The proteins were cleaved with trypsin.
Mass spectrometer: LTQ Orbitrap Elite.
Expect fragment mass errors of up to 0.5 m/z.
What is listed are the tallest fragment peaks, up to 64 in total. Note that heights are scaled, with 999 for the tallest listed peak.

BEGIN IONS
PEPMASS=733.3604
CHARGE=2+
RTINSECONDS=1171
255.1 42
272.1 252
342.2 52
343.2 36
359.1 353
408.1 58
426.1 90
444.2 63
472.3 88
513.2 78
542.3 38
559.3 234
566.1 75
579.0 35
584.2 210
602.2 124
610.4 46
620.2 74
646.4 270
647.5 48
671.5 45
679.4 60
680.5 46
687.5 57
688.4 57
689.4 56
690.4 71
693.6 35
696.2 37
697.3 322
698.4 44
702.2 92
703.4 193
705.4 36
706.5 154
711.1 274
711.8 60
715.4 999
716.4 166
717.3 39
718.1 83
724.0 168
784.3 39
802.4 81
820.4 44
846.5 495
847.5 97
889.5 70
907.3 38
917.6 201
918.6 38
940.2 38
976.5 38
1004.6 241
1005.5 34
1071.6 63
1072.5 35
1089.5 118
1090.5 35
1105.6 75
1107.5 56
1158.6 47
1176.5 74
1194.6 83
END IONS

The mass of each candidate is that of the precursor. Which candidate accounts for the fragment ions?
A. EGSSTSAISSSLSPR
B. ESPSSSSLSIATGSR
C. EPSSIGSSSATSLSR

Choice A (EGSSTSAISSSLSPR). The number of matched b and y ions is 14 for A, 0 for B and 2 for C.

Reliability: near certain
Explained peaks: y2-NH3 at 255.1, y2 at 272.1, y3-NH3 at 342.2, y3 at 359.1, b5-H2O at 444.2, y4 at 472.3, y5-NH3 at 542.3, y5 at 559.3, b7-H2O at 602.2, b7 at 620.2, y6 at 646.4, y6 13C at 647.5, a8 at 705.4, b8-H2O at 715.4, b9-H2O at 802.4, b9 at 820.4, y8 at 846.5, y8 13C at 847.5, b10-H2O at 889.5, b10 at 907.3, y9 at 917.6, y9 13C at 918.6, b11-H2O at 976.5, y10 at 1004.6, y10 13C at 1005.5, b12-H2O at 1089.5, b12-H2O 13C at 1090.5, y11 at 1105.6, b12 at 1107.5, b13-H2O at 1176.5, b13 at 1194.6